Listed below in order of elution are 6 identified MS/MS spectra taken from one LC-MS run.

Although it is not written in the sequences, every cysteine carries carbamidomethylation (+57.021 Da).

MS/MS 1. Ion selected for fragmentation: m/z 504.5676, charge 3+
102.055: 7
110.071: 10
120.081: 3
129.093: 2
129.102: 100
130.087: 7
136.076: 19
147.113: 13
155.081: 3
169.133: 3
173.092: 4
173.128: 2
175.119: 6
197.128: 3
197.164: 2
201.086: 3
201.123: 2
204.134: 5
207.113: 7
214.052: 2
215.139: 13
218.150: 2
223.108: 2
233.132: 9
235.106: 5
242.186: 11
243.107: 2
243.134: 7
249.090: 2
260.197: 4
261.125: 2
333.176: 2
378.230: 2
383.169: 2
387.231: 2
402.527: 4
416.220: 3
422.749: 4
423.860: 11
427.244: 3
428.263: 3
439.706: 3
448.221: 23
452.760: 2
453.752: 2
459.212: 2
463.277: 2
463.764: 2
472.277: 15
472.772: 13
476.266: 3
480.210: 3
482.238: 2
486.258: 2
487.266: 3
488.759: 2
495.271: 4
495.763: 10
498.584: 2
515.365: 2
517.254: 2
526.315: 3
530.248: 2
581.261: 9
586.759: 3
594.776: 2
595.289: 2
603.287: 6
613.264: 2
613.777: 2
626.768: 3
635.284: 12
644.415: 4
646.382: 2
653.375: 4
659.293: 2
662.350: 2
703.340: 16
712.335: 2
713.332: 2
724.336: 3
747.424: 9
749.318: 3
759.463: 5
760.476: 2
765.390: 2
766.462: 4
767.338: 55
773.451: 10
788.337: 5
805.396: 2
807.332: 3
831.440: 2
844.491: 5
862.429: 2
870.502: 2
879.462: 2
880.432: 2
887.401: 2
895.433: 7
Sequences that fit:
1) IEPGNNVEEAHM(ox)R	90%
Theoretical neutral mass: 1510.6834 Da | Mass error: -1.6 ppm | Share of listed intensity explained: 16%
Peaks accounted for: y1 (175.119), y3 (459.212), y4 (530.248), y5 (659.293), y6 (788.337), y7 (887.401), y10^2 (586.759), y11^2 (635.284), y11^3 (423.860), b2 (243.134), y6-CH4SO (724.336), y11-CH4SO^2 (603.287), y11-NH3^2 (626.768), a2 (215.139), E immonium (102.055), H immonium (110.071)
Another precursor seems to contribute: IKWTM(ox)EGK, 2+, precursor 504.76. Ions: y1 (147.113), y2 (204.134), b2 (242.186), y3 (333.176), b3 (428.263), y4 (480.210), y5 (581.261), y6 (767.338), b6 (805.396), y7 (895.433)

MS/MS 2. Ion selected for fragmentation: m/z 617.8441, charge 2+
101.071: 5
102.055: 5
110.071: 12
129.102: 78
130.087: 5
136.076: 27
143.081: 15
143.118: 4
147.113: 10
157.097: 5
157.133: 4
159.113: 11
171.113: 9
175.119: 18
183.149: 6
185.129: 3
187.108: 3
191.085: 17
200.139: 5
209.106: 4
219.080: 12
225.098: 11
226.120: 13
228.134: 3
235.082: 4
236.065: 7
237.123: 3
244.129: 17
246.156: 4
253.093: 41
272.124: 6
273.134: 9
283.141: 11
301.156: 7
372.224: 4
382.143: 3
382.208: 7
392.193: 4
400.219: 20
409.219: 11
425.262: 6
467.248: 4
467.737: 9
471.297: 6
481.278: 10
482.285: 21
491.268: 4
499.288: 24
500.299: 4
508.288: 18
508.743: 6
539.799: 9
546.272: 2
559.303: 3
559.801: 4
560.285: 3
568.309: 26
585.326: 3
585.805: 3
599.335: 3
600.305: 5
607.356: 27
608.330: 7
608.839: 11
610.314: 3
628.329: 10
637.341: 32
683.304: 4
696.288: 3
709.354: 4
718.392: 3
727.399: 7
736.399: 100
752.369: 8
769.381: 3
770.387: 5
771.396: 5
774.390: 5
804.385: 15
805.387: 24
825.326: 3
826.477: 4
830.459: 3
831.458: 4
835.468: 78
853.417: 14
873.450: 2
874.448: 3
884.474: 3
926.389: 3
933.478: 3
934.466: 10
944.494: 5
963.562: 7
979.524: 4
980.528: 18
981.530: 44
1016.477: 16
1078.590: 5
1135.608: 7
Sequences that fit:
1) VGDKVEVVYAR	99%
Theoretical neutral mass: 1233.6717 Da | Mass error: +1.5 ppm | Share of listed intensity explained: 51%
Peaks accounted for: y1 (175.119), y2 (246.156), y3 (409.219), y4 (508.288), y5 (607.356), y6 (736.399), y7 (835.468), y8 (963.562), y8^2 (482.285), y9 (1078.590), y9^2 (539.799), y10 (1135.608), y10^2 (568.309), b2 (157.097), b3 (272.124), b4 (400.219), b5 (499.288), b6 (628.329), b7 (727.399), y3-NH3 (392.193), y6-H2O (718.392), y10-H2O^2 (559.303), y10-NH3^2 (559.801), b4-H2O (382.208), b5-H2O (481.278), b6-H2O (610.314), a2 (129.102), a3 (244.129), a4 (372.224), parent-H2O^2 (608.839), E immonium (102.055), Y immonium (136.076)
Another precursor seems to contribute: SMYTDPDHLR, 2+, precursor 617.78. Ions: b2 (219.080), b3 (382.143), y3 (425.262), y5 (637.341), y6 (752.369), y7 (853.417), y8 (1016.477)

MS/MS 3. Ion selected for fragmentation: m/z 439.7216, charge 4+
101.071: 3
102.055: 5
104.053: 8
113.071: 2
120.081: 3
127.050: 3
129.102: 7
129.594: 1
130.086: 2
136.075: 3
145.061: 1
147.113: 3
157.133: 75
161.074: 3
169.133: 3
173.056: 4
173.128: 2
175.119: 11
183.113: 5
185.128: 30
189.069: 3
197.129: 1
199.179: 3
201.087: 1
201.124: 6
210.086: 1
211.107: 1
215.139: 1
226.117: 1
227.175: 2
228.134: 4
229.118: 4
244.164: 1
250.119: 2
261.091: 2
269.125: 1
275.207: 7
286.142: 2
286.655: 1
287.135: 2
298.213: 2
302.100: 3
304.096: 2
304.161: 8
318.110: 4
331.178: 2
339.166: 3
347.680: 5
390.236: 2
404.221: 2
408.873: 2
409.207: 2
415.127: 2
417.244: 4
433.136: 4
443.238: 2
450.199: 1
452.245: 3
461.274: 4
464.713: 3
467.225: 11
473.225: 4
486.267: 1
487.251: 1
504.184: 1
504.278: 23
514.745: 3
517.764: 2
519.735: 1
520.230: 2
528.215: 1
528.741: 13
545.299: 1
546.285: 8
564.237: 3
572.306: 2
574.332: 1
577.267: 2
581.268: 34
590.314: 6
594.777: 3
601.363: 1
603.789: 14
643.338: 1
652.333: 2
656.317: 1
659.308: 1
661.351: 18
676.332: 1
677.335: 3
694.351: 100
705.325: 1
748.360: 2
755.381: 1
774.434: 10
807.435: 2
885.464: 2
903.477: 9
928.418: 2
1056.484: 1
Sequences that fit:
1) GDEVKFHDQPVSIER	99%
Theoretical neutral mass: 1754.8588 Da | Mass error: -0.8 ppm | Share of listed intensity explained: 17%
Peaks accounted for: y1 (175.119), y2 (304.161), y3 (417.244), y4 (504.278), b2 (173.056), b3 (302.100), b6 (676.332), b8 (928.418), b8^2 (464.713), b9 (1056.484), b9^2 (528.741), b10^2 (577.267), y2-NH3 (287.135), y4-H2O (486.267), y4-NH3 (487.251), b6-NH3 (659.308), b9-H2O^2 (519.735), b9-NH3^2 (520.230), a2 (145.061), Q immonium (101.071), E immonium (102.055), F immonium (120.081)
Another precursor seems to contribute: LDGMEIAEADKK, 3+, precursor 440.55. Ions: y1 (147.113), b2 (229.118), y2 (275.207), y3 (390.236), y4 (461.274), y5 (590.314), y6 (661.351), y7 (774.434), y8 (903.477)

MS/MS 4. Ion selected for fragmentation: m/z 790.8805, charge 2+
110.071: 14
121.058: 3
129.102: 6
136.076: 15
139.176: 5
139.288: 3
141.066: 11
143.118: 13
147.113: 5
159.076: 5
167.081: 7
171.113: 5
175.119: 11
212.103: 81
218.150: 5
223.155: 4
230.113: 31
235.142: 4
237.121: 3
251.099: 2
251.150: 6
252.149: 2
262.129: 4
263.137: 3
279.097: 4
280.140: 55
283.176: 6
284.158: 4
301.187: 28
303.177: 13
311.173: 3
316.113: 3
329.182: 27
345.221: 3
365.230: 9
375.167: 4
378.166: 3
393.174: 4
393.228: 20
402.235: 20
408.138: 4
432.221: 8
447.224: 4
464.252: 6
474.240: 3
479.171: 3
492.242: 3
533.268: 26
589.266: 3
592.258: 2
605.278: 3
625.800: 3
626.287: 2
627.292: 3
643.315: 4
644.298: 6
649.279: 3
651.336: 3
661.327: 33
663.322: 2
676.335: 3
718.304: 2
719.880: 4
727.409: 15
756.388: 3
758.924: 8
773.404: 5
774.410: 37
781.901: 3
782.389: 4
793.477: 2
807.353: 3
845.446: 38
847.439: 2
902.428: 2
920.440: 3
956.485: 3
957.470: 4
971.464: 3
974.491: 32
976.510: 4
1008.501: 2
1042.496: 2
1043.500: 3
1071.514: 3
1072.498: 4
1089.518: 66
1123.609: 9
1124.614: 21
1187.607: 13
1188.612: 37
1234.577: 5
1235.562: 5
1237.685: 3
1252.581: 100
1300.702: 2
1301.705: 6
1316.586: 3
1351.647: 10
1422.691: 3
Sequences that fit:
1) GTAVYDEALQTEQR	99%
Theoretical neutral mass: 1579.7478 Da | Mass error: -0.9 ppm | Share of listed intensity explained: 64% | Protein match: L-aspartate dehydrogenase (nadX, A0A6N2SI77) | Protein's organism: Bacteroides intestinalis
Peaks accounted for: y1 (175.119), y2 (303.177), y3 (432.221), y4 (533.268), y5 (661.327), y6 (774.410), y7 (845.446), y8 (974.491), y9 (1089.518), y10 (1252.581), y11 (1351.647), y11^2 (676.335), y12 (1422.691), b2 (159.076), b3 (230.113), b4 (329.182), b5 (492.242), b8 (807.353), b9 (920.440), y5-H2O (643.315), y5-NH3 (644.298), y8-H2O (956.485), y8-NH3 (957.470), y9-H2O (1071.514), y9-NH3 (1072.498), y10-H2O (1234.577), y10-NH3 (1235.562), b2-H2O (141.066), b3-H2O (212.103), b4-H2O (311.173), b6-H2O (589.266), b7-H2O (718.304), b9-H2O (902.428), a4 (301.187), a5 (464.252), int. AV-CO (143.118), int. AV (171.113), int. VY-CO (235.142), int. VY (263.137), int. YD (279.097), int. DEA (316.113), int. VYD (378.166), int. YDE (408.138), Y immonium (136.076)
Another precursor seems to contribute: AAHLPEQM(ox)IQNIAK, 2+, precursor 790.42. Ions: y1 (147.113), y2 (218.150), b3 (280.140), b4 (393.228), y10 (1187.607), y11 (1300.702)

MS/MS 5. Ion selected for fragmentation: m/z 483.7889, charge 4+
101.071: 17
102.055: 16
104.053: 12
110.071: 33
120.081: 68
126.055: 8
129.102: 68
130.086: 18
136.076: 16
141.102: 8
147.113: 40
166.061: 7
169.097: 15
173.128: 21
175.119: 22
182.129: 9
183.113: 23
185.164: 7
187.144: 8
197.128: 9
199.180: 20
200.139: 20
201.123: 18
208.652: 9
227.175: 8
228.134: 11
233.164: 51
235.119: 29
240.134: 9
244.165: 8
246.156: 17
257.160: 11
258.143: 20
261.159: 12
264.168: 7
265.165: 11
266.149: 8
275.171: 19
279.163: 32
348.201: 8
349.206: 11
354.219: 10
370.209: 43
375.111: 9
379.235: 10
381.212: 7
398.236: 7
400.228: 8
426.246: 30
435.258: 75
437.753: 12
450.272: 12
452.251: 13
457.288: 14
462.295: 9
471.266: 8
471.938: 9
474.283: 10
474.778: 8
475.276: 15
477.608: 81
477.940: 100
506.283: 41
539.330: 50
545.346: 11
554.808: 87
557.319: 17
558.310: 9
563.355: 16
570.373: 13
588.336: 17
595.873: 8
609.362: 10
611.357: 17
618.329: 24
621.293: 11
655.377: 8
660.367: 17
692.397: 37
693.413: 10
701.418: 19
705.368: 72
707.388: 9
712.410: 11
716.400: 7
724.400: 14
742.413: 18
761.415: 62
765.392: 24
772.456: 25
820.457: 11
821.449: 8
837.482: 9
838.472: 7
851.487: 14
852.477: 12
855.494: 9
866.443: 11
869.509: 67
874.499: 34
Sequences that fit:
1) KILADGGSIIIGSHLGRPK	90%
Theoretical neutral mass: 1931.1316 Da | Mass error: -2.7 ppm | Share of listed intensity explained: 18%
Peaks accounted for: y1 (147.113), y2 (244.165), y4 (457.288), y5 (570.373), y6^2 (354.219), y8 (851.487), y8^2 (426.246), y10^2 (539.330), y11^2 (595.873), b7 (655.377), b8 (742.413), b9 (855.494), y1-H2O (129.102), y1-NH3 (130.086), b8-H2O (724.400), b9-H2O (837.482), b9-NH3 (838.472), H immonium (110.071)

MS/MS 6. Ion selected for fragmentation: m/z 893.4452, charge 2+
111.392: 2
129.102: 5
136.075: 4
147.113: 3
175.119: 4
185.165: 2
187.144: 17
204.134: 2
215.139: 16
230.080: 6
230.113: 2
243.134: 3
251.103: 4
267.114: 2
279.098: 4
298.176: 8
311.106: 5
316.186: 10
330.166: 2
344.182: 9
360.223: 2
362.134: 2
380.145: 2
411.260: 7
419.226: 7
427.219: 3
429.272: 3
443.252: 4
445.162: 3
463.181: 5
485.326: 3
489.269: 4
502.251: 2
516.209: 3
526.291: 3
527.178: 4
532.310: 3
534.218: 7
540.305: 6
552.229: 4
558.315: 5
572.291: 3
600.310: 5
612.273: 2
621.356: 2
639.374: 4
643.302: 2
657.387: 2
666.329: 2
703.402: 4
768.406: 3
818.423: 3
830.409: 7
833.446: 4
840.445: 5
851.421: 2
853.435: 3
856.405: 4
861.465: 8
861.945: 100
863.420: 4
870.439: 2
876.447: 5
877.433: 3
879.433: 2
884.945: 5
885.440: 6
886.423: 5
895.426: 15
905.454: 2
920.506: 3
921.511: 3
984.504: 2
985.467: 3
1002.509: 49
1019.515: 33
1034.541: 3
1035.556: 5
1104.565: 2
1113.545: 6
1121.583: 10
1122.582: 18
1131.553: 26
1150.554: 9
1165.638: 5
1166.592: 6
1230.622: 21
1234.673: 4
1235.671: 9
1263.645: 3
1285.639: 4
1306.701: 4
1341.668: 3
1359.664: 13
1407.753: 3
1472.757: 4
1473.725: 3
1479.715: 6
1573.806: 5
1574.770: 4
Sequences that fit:
1) DYTTAISNSTSLINTGK	90%
Theoretical neutral mass: 1784.8792 Da | Mass error: -1.9 ppm | Share of listed intensity explained: 13%
Peaks accounted for: y1 (147.113), y2 (204.134), y4 (419.226), y5 (532.310), y9 (920.506), y10 (1034.541), y11 (1121.583), y12 (1234.673), b2 (279.098), b3 (380.145), b5 (552.229), y1-H2O (129.102), y11-NH3 (1104.565), b3-H2O (362.134), b4-H2O (463.181), b5-H2O (534.218), a2 (251.103), parent-NH3^2 (884.945), Y immonium (136.075), parent-NH3^2 M+1 (885.440), y9 M+1 (921.511)

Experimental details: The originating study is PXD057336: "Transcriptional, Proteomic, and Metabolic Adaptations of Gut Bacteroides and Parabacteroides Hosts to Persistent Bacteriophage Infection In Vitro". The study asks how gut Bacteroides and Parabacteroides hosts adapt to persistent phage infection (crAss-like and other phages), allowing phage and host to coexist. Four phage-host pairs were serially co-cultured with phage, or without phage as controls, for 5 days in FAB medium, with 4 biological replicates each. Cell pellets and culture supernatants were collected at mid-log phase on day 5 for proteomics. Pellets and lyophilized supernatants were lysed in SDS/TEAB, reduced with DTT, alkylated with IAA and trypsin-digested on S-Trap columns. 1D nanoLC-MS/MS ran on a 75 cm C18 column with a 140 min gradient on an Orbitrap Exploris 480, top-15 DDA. Protease: trypsin. Measured on Orbitrap Exploris 480 (HCD).